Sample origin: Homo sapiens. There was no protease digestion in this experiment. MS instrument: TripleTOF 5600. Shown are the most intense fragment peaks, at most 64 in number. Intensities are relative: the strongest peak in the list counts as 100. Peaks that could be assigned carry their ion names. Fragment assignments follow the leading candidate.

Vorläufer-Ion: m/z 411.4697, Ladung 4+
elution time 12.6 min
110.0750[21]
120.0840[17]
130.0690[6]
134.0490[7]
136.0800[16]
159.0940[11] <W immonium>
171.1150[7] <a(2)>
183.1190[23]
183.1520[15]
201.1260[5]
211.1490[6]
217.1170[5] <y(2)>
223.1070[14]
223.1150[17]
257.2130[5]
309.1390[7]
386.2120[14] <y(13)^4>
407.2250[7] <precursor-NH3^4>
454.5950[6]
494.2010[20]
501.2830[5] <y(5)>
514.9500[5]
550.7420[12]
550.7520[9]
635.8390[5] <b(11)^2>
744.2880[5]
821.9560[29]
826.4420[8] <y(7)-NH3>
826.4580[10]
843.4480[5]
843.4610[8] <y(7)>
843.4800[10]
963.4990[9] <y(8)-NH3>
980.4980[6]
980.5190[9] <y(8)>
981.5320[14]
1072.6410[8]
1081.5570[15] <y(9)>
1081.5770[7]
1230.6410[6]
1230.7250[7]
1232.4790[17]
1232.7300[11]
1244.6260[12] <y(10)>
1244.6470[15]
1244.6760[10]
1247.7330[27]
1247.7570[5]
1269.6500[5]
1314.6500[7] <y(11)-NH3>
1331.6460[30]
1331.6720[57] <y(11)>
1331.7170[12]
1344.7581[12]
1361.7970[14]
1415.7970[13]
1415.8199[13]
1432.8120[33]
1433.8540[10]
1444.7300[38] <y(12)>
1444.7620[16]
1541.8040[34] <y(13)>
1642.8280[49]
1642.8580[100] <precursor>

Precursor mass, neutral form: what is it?
M = (m/z − 1.00728) × 4 = 1641.850 Da.

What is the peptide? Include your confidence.
#1 TPLSYTHWRAGRPT (confidence 99%)